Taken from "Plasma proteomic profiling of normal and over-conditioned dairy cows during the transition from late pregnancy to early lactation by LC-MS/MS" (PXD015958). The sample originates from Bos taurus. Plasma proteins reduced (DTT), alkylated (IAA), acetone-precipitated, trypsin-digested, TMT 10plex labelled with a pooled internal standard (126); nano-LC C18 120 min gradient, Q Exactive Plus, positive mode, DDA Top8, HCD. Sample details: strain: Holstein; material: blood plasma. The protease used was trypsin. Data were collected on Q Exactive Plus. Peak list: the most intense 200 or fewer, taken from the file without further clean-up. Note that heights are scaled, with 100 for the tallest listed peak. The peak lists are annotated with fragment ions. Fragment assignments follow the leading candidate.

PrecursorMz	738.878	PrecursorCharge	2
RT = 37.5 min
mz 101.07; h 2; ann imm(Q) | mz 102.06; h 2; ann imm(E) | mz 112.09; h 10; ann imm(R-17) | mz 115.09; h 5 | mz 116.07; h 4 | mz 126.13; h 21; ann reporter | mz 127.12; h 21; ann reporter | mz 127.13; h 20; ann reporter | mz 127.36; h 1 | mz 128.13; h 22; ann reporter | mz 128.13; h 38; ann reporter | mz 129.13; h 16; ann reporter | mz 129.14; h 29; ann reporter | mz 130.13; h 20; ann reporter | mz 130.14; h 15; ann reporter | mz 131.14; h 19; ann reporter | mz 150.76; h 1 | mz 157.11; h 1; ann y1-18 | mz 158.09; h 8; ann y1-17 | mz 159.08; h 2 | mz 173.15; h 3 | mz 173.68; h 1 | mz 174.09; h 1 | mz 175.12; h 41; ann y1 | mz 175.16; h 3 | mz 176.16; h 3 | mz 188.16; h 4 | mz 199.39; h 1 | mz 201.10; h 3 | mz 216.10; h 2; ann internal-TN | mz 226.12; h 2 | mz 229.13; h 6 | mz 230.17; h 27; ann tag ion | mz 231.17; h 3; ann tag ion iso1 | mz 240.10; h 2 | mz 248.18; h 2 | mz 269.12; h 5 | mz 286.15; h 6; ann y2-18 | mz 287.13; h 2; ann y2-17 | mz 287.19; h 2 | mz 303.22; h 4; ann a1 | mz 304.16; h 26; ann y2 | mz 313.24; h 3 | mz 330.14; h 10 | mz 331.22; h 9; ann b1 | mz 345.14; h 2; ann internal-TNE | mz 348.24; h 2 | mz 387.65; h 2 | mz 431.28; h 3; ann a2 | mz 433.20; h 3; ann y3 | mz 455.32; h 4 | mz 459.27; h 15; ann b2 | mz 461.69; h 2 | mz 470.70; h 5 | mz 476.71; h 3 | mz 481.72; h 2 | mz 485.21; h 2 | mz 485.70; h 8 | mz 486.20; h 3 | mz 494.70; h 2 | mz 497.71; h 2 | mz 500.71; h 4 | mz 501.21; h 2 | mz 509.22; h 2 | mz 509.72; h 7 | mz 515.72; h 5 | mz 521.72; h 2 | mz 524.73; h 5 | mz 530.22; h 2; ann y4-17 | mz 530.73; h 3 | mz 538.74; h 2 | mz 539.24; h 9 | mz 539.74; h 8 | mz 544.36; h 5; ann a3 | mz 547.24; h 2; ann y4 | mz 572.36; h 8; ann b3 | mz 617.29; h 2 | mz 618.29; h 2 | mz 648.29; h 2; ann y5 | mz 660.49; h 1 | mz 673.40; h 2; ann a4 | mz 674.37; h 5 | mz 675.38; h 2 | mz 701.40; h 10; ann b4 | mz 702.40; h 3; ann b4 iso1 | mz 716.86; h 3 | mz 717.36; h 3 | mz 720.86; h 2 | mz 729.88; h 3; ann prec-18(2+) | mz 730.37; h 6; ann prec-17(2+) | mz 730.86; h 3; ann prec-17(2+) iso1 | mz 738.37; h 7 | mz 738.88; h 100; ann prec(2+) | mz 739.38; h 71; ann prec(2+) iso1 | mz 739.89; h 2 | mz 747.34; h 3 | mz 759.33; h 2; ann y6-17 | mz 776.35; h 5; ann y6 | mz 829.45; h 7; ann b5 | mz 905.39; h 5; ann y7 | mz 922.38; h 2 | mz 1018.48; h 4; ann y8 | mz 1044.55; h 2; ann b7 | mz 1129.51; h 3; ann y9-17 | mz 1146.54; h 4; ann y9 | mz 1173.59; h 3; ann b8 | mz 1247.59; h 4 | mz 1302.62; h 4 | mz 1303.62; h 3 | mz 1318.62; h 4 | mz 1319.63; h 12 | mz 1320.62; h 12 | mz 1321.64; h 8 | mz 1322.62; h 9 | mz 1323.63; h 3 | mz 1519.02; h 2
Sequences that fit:
1. (tmt)-TQIEQTNEER	99%
Explained intensity: 72%
Backbone bonds with an ion: 9 of 9
Order not fixed by the main ion series: none